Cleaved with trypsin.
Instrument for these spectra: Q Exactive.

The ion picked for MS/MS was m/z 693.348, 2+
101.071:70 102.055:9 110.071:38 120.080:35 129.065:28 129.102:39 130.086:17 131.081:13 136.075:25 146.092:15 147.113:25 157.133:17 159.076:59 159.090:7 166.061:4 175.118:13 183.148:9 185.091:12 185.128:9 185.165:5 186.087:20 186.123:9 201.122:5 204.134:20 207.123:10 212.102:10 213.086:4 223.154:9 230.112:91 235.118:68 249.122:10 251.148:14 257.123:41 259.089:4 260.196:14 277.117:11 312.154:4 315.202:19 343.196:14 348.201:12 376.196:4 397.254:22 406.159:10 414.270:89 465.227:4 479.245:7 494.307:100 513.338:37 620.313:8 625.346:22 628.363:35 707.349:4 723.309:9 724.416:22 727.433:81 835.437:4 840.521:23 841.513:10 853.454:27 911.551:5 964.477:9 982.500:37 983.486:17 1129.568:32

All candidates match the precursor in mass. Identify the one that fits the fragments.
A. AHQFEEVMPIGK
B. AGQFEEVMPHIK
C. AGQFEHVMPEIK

B = AGQFEEVMPHIK.

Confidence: secure, 99%
Ions assigned:
| m/z | ion |
|---|---|
| 101.071 | a2 |
| 102.055 | immonium E |
| 110.071 | immonium H |
| 120.080 | immonium F |
| 129.065 | b2 |
| 129.102 | y1-H2O |
| 130.086 | y1-NH3 |
| 147.113 | y1 |
| 257.123 | b3 |
| 260.196 | y2 |
| 348.201 | internal-PHI |
| 397.254 | y3 |
| 406.159 | internal-FEE |
| 465.227 | internal-VMPH |
| 479.245 | internal-MPHI |
| 494.307 | y4 |
| 620.313 | y10-H2O++ |
| 625.346 | y5 |
| 724.416 | y6 |
| 853.454 | y7 |
| 982.500 | y8 |
| 1129.568 | y9 |